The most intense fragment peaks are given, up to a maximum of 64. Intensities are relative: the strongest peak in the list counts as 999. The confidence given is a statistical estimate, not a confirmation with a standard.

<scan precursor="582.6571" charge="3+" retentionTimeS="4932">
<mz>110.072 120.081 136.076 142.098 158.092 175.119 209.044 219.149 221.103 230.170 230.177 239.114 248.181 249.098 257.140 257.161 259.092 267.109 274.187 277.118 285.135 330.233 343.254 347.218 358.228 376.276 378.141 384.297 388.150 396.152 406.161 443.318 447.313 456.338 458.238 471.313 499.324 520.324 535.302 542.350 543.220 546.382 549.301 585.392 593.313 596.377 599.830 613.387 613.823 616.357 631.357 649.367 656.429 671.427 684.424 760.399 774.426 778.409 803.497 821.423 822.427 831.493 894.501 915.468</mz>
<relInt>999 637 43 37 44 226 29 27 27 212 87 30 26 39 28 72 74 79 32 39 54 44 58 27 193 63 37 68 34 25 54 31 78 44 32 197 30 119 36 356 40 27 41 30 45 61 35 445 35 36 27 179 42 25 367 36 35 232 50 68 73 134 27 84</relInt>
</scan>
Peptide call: (+229.16)-QLAAAFHEEFVVR
Probability: 0.99
Other candidates: none close
Formula: C78[13C]4H125N20[15N]O21
Theoretical neutral mass: 1744.9463 Da
Matched intensity: 83%
Bonds covered: 11 of 12
Source protein: RNA-binding protein FXR1 (FXR1, P51114)
Residues: 214-226
Organism: Homo sapiens
Observed mass: 1744.949 Da
Peak assignments: 110.072 (immonium H) | 120.081 (immonium F) | 158.092 (y_1-NH3) | 175.119 (y_1) | 230.170 (cleaved tag) | 239.114 (int HE-CO) | 249.098 (int HE-H2O) | 257.140 (int FH-CO) | 257.161 (y_2-NH3) | 259.092 (int EE) | 267.109 (int HE) | 274.187 (y_2) | 277.118 (int EF) | 285.135 (int FH) | 330.233 (a_1) | 358.228 (b_1) | 378.141 (int HEE-H2O) | 388.150 (int EEF-H2O) | 396.152 (int HEE) | 406.161 (int EEF) | 443.318 (a_2) | 458.238 (y_7++) | 471.313 (b_2) | 520.324 (y_4) | 542.350 (b_3) | 543.220 (int FHEE) | 549.301 (b_8++) | 585.392 (a_4) | 613.387 (b_4) | 613.823 (b_9++) | 631.357 (y_5-H2O) | 649.367 (y_5) | 656.429 (a_5) | 684.424 (b_5) | 760.399 (y_6-H2O) | 778.409 (y_6) | 803.497 (a_6) | 831.493 (b_6) | 915.468 (y_7)

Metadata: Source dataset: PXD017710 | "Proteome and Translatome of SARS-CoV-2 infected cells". Species of origin: Homo sapiens. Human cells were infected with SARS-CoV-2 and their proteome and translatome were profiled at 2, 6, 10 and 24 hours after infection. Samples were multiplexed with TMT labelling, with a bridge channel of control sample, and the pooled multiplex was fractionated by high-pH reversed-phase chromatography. Recorded for this sample: run type: fraction series; material: cells; fraction: 5. The protease used was trypsin. Spectra were acquired by HCD fragmentation; the instrument was Q Exactive HF.